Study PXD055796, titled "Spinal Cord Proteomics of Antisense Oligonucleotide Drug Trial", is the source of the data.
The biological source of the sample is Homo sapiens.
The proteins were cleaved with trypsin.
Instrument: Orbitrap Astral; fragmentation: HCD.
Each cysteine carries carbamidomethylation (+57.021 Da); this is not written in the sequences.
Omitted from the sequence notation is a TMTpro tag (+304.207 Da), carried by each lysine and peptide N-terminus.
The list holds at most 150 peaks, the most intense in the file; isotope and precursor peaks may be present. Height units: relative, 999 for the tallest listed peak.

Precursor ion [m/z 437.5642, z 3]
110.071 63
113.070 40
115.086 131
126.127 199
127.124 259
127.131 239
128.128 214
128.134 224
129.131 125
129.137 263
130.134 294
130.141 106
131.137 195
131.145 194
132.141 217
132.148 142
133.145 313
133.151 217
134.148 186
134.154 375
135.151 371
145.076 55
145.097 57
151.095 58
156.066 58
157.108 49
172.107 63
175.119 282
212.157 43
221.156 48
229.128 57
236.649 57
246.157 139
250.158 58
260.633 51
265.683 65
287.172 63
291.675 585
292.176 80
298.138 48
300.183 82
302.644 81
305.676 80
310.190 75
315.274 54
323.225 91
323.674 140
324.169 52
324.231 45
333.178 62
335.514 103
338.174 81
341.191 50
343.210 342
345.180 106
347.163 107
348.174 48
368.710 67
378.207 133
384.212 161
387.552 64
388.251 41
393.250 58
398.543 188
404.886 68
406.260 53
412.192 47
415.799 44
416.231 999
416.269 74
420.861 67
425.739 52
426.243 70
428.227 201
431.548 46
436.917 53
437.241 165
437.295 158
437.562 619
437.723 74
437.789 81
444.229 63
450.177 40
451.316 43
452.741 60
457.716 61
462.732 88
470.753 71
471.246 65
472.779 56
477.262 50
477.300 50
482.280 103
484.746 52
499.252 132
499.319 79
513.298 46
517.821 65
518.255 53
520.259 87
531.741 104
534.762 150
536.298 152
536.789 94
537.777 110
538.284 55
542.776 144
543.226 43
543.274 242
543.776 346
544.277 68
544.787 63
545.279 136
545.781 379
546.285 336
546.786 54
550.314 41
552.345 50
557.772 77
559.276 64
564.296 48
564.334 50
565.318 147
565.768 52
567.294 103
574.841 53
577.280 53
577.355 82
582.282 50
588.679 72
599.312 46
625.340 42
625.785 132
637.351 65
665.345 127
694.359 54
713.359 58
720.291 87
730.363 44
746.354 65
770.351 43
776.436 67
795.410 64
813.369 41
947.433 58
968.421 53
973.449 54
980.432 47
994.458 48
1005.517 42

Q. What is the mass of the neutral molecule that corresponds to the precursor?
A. 1309.671 Da, the result of (m/z minus 1.00728) times 3.

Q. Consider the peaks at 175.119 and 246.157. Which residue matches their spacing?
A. The difference is 71.038, which corresponds to alanine (A), residue mass 71.037.

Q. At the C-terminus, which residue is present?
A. Arginine, symbol R.

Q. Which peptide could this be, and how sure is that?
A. SGSEM(ox)RPAR
How sure: 99%

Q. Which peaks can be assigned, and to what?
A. 416.231 precursor-64^3+; 437.562 precursor^3+; 291.675 y5-64^2+; 134.154 reporter ion; 135.151 reporter ion; 343.210 y3; 133.145 reporter ion; 130.134 reporter ion; 175.119 y1; 129.137 reporter ion; 127.124 reporter ion; 127.131 reporter ion; 128.134 reporter ion; 133.151 reporter ion; 132.141 reporter ion; 128.128 reporter ion; 126.127 reporter ion; 131.137 reporter ion; 131.145 reporter ion; 134.148 reporter ion; 536.298 b3; 132.148 reporter ion; 323.674 y5^2+; 246.157 y2; 665.345 b4; 129.131 reporter ion; 130.141 reporter ion; 482.280 y4-17; 292.176 y5-64^2+ iso1; 499.319 y4; 637.351 a4; 172.107 y3^2+; 250.158 y4^2+; 229.128 y2-17; 484.746 b6^2+; 157.108 y1-18

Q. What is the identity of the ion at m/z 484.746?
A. The ion b6^2+ accounts for m/z 484.746: the first 6 residues (SGSEMR), charge 2+.